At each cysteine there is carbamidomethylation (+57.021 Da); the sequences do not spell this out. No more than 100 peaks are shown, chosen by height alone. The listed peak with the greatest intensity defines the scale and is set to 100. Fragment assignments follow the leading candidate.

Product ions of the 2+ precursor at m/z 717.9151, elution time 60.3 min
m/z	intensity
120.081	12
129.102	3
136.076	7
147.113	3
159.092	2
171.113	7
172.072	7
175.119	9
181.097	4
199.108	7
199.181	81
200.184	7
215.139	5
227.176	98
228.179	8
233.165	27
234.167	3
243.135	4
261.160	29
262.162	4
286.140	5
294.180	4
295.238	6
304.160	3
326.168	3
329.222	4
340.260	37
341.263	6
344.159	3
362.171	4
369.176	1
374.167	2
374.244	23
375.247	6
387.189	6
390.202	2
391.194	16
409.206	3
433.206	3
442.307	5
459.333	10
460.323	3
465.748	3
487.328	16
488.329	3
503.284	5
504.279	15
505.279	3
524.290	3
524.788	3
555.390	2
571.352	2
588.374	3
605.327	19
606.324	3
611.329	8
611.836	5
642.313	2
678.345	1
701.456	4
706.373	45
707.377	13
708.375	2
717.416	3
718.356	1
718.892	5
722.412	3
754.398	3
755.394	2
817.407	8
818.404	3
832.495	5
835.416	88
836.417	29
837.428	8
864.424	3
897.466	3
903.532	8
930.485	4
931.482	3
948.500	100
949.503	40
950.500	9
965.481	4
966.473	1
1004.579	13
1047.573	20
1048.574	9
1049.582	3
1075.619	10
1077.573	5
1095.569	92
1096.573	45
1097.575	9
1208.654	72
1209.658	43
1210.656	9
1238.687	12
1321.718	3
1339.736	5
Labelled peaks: imm(F) at 120.081 | y1 at 175.119 | a2 at 199.181 | a2 isotope at 200.184 | internal TL at 215.139 | b2 at 227.176 | b2 isotope at 228.179 | internal LF-CO at 233.165 | internal LF-CO isotope at 234.167 | internal LE at 243.135 | internal LF at 261.160 | internal LF isotope at 262.162 | y2 at 304.160 | b3 at 340.260 | b3 isotope at 341.263 | y3-NH3 at 374.167 | internal ILF at 374.244 | internal ILF isotope at 375.247 | internal FLE at 390.202 | y3 at 391.194 | y7-H2O++ at 409.206 | a4 at 459.333 | y8-H2O++ at 465.748 | b4 at 487.328 | b4 isotope at 488.329 | internal LFLE at 503.284 | y4 at 504.279 | y4 isotope at 505.279 | y5 at 605.327 | y6 at 706.373 | y6 isotope at 707.377 | y6 2nd isotope at 708.375 | y7-H2O at 817.407 | y7-H2O isotope at 818.404 | y7 at 835.416 | y7 isotope at 836.417 | y8-H2O at 930.485 | y8-H2O isotope at 931.482 | y8 at 948.500 | y8 isotope at 949.503 | y8 2nd isotope at 950.500 | y9 at 1095.569 | y9 isotope at 1096.573 | y9 2nd isotope at 1097.575 | y10 at 1208.654 | y10 isotope at 1209.658 | y10 2nd isotope at 1210.656
Best match: LILFLETTLSER
Confidence: 99%
Lower-ranked matches: n/a
Mods: none
Elemental formula: C66H111N15O20
Matched intensity: 81%
Residues the ladder does not order: none

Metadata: Organism of origin: Homo sapiens. Proteolytic enzyme: trypsin. MS2 fragmentation method: HCD.